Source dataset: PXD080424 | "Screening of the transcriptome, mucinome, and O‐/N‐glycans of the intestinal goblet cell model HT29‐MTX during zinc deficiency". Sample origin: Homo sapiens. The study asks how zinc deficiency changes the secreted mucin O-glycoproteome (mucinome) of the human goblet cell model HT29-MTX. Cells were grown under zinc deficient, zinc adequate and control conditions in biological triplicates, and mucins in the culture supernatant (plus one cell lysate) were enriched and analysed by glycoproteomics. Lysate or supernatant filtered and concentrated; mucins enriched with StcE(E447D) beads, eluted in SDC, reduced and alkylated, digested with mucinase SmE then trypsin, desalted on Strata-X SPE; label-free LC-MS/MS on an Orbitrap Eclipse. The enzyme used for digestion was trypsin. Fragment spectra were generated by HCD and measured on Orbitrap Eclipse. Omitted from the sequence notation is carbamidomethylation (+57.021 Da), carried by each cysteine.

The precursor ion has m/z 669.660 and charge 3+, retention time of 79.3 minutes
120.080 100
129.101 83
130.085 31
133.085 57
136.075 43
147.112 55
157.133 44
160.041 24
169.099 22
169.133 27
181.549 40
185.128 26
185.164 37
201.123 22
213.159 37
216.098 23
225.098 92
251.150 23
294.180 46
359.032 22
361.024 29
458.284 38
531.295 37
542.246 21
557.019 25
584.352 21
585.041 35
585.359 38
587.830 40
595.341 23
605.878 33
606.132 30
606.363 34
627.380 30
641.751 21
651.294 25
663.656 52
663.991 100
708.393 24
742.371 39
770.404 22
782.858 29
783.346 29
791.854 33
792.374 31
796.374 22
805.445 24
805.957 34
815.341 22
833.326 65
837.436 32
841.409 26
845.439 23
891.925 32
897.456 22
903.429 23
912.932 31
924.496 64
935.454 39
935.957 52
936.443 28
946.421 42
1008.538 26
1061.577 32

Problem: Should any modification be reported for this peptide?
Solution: Nope.

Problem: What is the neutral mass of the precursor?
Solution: The m/z less the proton mass (1.00728), all multiplied by 3, is 2005.958 Da.

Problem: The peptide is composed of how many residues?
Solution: It has 17 residues.

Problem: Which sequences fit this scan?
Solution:
1) HSMAYQDLHSEITSLFK (prob. 0.99)

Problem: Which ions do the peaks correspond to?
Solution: imm F (120.080); parent-NH3^3+ (663.991); b2 (225.098); y1-H2O (129.101); b7 (833.326); y8 (924.496); y1 (147.112); parent-H2O^3+ (663.656); y16^2+ iso1 (935.957); y2 (294.180); imm Y (136.075); b8 (946.421); y10^2+ (587.830); y16^2+ (935.454); y9^2+ (531.295); b14-H2O^2+ (791.854); y15^2+ (891.925); y9 (1061.577); y1-NH3 (130.085); y5 (595.341); int LH (251.150); int SL (201.123); b11-NH3^2+ (641.751); b9^2+ (542.246)

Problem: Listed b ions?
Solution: b2, b7, b8 and b9.

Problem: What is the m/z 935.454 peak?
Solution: That peak, m/z 935.454, is y16^2+: the last 16 residues (SMAYQDLHSEITSLFK), charge 2+.

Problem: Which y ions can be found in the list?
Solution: y1, y2, y5, y8, y9, y10, y15 and y16.

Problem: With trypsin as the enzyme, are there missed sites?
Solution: Count: 0.